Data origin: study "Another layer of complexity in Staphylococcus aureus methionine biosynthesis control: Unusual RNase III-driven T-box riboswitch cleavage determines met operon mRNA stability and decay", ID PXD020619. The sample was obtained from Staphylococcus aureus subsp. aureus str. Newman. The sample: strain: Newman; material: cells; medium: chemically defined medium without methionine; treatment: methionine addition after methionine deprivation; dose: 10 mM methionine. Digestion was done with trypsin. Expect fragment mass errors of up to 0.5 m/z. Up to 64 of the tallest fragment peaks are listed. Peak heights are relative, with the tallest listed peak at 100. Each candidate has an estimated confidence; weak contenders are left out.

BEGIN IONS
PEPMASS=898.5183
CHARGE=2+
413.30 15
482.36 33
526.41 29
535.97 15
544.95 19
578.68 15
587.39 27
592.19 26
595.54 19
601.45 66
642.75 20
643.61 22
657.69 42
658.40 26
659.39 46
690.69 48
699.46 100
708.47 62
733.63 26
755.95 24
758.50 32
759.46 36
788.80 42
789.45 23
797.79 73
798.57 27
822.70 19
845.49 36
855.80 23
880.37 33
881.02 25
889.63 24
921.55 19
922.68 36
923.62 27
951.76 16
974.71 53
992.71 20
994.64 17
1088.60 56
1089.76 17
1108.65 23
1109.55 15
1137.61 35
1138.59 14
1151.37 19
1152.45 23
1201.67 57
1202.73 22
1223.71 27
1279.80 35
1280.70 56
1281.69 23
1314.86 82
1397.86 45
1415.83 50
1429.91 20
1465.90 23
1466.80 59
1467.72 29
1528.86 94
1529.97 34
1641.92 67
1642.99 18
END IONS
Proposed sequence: SIR[Label:13C(6)15N(4)]YESVENLLTLIK[Label:13C(6)15N(2)]
Confidence: confident, 99%
Matched intensity: 41%
Bond coverage: 10 of 14
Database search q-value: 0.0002
Taxon: Staphylococcus aureus
Observed mass: 1795.022 Da
Fragment assignments: 482.36 [y4], 544.95 [b9++], 595.54 [y5], 601.45 [b10++], 659.39 [b5], 708.47 [y6], 822.70 [y7], 845.49 [b7], 889.63 [parent-H2O++], 951.76 [y8], 1088.60 [b9], 1089.76 [b9 iso1], 1137.61 [y10], 1138.59 [y10 iso1], 1201.67 [b10], 1202.73 [b10 iso1], 1314.86 [b11], 1415.83 [b12], 1429.91 [y12], 1528.86 [b13], 1529.97 [b13 iso1], 1641.92 [b14], 1642.99 [b14 iso1]